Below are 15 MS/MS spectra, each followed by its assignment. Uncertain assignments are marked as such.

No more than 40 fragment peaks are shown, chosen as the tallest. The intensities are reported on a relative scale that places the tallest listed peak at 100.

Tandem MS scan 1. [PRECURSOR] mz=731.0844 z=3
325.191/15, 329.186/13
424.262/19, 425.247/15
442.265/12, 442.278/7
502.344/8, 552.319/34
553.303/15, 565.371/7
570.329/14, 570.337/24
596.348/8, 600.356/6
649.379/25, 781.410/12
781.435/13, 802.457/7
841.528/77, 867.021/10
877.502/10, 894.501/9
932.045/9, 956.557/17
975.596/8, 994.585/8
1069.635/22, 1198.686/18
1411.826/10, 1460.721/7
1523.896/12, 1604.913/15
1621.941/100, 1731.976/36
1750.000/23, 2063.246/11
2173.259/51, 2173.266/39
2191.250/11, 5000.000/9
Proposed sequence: ALSPATLLAELNTIGGKHGIGR at M+2 - toss-up
Peak annotations: y8 (781.435) | y17 (1750.000) | b18^2 (894.501) | y9-NH3 (877.502) | y17-H2O (1731.976)

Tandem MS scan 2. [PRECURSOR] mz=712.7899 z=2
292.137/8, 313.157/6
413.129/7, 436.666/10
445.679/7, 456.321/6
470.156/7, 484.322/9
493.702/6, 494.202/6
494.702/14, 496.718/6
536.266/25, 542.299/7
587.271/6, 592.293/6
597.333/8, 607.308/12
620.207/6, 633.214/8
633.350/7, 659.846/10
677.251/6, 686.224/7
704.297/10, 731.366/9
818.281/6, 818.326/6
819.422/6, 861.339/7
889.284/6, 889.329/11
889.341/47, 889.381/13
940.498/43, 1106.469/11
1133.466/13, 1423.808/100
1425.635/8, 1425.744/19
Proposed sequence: C(cam)HDGYANAPFIC(cam) - very likely
Peak annotations: y2 (292.137) | y4 (536.266) | y5 (607.308) | b3 (413.129) | b4 (470.156) | b5 (633.214) | b7 (818.281) | b8 (889.329) | b9^2 (493.702) | b10 (1133.466) | b8-NH3^2 (436.666) | a8 (861.339) | parent-NH3^2 (704.297) | b9^2 isotope (494.202)

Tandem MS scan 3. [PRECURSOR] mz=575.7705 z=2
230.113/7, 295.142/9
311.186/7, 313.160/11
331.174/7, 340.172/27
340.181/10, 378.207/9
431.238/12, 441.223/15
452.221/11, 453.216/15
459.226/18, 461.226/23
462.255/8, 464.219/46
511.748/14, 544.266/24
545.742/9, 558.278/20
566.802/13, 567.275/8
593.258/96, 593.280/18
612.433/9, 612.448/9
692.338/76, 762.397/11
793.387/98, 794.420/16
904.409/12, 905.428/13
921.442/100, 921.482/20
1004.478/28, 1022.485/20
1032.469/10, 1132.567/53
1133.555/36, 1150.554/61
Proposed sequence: (cam)-ATQTVEDSSR - very likely
Peak annotations: y4 (464.219) | y5 (593.258) | y6 (692.338) | y7 (793.387) | y8 (921.442) | y8^2 (461.226) | y9 (1022.485) | y9^2 (511.748) | b2 (230.113) | b4 (459.226) | y3-H2O (331.174) | y8-NH3 (904.409) | y8-H2O^2 (452.221) | y9-H2O (1004.478) | b3-H2O (340.172) | b4-H2O (441.223) | parent-NH3^2 (567.275) | parent (1150.554)

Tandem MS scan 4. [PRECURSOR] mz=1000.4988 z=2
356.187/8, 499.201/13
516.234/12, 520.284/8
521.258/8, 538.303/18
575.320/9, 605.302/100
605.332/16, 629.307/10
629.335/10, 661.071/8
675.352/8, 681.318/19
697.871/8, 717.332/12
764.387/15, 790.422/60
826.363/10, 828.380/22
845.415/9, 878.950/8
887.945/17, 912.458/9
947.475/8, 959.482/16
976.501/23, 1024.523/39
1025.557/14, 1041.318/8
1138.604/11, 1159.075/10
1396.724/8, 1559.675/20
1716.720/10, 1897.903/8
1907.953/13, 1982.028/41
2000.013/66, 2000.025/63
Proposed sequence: QVQC(cam)ISFIAYK(cam)PPSFTG - toss-up
Peak annotations: y6 (605.302) | y7 (790.422) | y9 (1024.523) | b3 (356.187) | b4 (516.234) | b5 (629.307) | b8 (976.501) | b15^2 (912.458) | b4-NH3 (499.201) | b7-H2O (845.415) | b8-NH3 (959.482) | b16-NH3 (1907.953) | parent (2000.013)

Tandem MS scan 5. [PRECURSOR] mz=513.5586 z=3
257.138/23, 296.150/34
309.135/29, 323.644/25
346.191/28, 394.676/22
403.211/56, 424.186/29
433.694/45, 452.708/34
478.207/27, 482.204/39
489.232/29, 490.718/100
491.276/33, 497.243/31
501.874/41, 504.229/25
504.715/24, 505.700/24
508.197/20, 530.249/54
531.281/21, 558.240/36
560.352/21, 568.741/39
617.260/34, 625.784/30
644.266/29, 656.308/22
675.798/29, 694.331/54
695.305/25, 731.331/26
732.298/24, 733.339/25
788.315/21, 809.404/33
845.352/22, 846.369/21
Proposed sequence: GGGGHGGHGGGGYQGGGGR - very likely
Peak annotations: y4 (346.191) | y5 (403.211) | y6 (531.281) | y7 (694.331) | y12^2 (530.249) | b8 (617.260) | b8^2 (309.135) | b11 (788.315) | b11^2 (394.676) | b12 (845.352) | b13^2 (504.715) | b14^2 (568.741) | y16-NH3^2 (675.798)

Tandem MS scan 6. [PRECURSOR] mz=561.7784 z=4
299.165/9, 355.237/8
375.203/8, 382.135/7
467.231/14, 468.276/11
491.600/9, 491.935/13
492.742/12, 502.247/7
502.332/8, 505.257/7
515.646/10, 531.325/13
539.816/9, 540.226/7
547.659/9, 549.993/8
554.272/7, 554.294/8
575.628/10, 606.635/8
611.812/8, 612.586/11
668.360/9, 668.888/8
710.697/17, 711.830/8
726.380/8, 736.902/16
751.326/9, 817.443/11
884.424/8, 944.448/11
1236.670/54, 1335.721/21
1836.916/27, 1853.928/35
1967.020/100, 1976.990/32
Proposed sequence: NYIEDHHVLPGSGIDEHRR - very likely
Peak annotations: y3 (468.276) | y4^2 (299.165) | y11 (1236.670) | y12 (1335.721) | y12^2 (668.360) | y13^2 (736.902) | y13^3 (491.600) | y15^3 (575.628) | y16 (1853.928) | y17 (1967.020) | y18^3 (710.697) | y9-NH3^2 (505.257) | y16-NH3 (1836.916) | y13^3 isotope (491.935)

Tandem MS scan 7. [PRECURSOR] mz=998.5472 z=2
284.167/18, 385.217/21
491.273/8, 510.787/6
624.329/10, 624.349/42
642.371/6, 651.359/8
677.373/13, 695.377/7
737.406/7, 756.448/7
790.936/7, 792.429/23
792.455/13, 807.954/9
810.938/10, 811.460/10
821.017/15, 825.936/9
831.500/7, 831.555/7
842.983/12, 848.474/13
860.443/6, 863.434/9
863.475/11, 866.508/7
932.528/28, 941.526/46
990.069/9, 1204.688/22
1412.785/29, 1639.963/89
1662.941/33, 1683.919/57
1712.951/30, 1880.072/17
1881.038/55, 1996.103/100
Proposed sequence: LAKGPGGDVAPVAAPAPAATPAP - very likely
Peak annotations: y3 (284.167) | y4 (385.217) | y7 (624.329) | y8 (695.377) | y9 (792.429) | y10 (863.475) | b14 (1204.688) | b15^2 (651.359) | b20 (1712.951) | b22 (1881.038) | y8-H2O (677.373) | b10-H2O (848.474) | b15-H2O^2 (642.371) | parent (1996.103)

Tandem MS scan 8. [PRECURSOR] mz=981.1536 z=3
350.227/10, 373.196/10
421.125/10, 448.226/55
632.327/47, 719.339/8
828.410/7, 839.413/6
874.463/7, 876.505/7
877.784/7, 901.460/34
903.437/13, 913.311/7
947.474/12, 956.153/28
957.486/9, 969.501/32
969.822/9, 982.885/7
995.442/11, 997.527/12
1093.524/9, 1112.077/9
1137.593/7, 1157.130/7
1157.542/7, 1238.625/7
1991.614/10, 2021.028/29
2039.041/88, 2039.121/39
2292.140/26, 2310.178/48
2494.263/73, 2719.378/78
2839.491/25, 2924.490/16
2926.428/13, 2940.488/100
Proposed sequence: IVHNIEAVFGKNGLDNESTPSSPSPGAFG - very likely
Peak annotations: y5 (448.226) | y8 (719.339) | y10 (903.437) | b3 (350.227) | b8 (876.505) | b18^2 (969.501) | b19 (2039.041) | b21^2 (1112.077) | b22 (2310.178) | b24 (2494.263) | b27 (2719.378) | b19-H2O (2021.028) | b22-H2O (2292.140) | b24-H2O^2 (1238.625) | internal-PGAF (373.196)

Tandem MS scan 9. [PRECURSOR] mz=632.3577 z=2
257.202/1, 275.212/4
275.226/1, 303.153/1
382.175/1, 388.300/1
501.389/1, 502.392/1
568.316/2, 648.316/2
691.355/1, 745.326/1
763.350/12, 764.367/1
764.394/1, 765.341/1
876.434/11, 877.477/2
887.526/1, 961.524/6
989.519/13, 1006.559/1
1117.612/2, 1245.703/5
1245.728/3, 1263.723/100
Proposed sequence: (cam)-YREAADLIKK - toss-up; or YRE(cam)AADLIKK - long shot
Peak annotations, assuming the first: y2 (275.212) | y3 (388.300) | y4 (501.389) | y8 (887.526) | b5 (648.316) | b6 (763.350) | b6^2 (382.175) | b7 (876.434) | b8 (989.519) | b9 (1117.612) | y2-H2O (257.202) | b6-H2O (745.326) | a8 (961.524) | parent (1263.723)

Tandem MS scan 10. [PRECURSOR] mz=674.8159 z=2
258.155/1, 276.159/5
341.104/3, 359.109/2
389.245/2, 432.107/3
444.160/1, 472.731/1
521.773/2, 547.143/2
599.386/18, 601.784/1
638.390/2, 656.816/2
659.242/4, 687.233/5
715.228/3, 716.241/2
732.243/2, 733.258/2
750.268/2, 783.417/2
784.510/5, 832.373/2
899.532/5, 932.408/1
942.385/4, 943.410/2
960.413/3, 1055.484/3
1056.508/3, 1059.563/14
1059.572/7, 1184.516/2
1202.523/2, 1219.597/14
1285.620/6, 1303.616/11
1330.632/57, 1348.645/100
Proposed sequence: EC(cam)C(cam)DK(cam)PLLEK - likely
Peak annotations: y2 (276.159) | y3 (389.245) | y5 (599.386) | y6 (784.510) | y7 (899.532) | y8 (1059.563) | y9 (1219.597) | b5 (750.268) | b7 (960.413) | b9 (1202.523) | y8-NH3^2 (521.773) | y9-NH3^2 (601.784) | b3-H2O (432.107) | b7-H2O (942.385) | b8-H2O (1055.484) | b9-H2O (1184.516) | a7 (932.408) | parent (1348.645)

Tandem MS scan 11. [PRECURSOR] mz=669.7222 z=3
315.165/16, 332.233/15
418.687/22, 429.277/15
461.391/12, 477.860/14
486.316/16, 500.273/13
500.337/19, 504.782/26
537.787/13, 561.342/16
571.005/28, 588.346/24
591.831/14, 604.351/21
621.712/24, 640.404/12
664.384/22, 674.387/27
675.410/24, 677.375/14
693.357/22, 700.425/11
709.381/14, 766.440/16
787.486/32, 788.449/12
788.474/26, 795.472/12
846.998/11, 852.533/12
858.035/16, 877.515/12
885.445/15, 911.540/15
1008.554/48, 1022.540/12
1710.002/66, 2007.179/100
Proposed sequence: no peptide assigned

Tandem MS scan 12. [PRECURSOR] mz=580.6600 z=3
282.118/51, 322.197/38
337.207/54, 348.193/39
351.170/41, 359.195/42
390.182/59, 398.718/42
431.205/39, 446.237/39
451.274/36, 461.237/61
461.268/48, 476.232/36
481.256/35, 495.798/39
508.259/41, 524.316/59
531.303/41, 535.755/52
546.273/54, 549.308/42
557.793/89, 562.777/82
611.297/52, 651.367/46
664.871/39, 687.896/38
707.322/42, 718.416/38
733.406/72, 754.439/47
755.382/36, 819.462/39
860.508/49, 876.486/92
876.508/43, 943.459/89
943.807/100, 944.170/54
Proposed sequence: IHVTQATLGTGLSK(cam)EK - long shot; or IHVTQATLGTGLSKE(cam)K - long shot
Peak annotations, assuming the first: y3 (461.268) | y6 (718.416) | y7 (819.462) | y8 (876.486) | b4 (451.274) | y5-H2O^2 (322.197) | b7-H2O (733.406) | b11-H2O^2 (531.303)

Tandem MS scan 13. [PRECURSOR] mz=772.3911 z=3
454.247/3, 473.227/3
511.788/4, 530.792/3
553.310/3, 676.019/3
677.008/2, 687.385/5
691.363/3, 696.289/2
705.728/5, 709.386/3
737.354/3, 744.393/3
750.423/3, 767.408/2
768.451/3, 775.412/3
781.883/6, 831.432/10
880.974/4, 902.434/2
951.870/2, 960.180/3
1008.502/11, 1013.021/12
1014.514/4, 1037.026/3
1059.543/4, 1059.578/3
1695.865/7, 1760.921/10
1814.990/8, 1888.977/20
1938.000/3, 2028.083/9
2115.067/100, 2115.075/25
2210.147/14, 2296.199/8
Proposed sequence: SIPEGAVVC(cam)NVEHHVGDRGVLA - very likely
Peak annotations: y7 (687.385) | y10^2 (530.792) | y14^2 (781.883) | y15^2 (831.432) | y16 (1760.921) | y16^2 (880.974) | y18 (1888.977) | y20 (2115.067) | y8-H2O (768.451) | y21-H2O (2210.147) | internal-VVC(cam)N (473.227)

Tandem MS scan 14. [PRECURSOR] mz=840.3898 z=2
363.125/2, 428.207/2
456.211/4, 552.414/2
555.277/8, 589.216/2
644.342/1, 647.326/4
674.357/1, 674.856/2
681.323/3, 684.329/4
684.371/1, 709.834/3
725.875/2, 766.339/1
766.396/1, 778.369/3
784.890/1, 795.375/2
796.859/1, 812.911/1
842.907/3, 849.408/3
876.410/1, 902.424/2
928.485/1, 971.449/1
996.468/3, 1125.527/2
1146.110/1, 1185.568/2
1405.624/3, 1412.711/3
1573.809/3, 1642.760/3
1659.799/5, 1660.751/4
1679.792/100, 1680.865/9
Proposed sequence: (cam)-GFGHVEFASSEEAQK - toss-up; or GFGH(cam)VEFASSEEAQK - long shot
Peak annotations, assuming the first: y7 (778.369) | y8 (849.408) | y9 (996.468) | y10 (1125.527) | y12^2 (681.323) | y13^2 (709.834) | b4 (456.211) | b5 (555.277) | b6 (684.329) | b8 (902.424) | b13 (1405.624) | b9-H2O (971.449) | a4 (428.207) | parent (1679.792)

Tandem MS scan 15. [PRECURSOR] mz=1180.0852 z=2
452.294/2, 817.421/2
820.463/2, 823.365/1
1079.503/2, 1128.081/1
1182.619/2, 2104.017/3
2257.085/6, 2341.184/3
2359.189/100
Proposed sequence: (cam)-VVTIDSYEDVPTYSEESLKK - long shot
Peak annotations: y18 (2104.017) | b9 (1079.503) | b4-H2O (452.294) | b7-H2O (817.421)

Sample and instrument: The biological source of the sample is Arabidopsis thaliana. Cleaved with trypsin. Instrument and fragmentation method: timsTOF Pro, CID.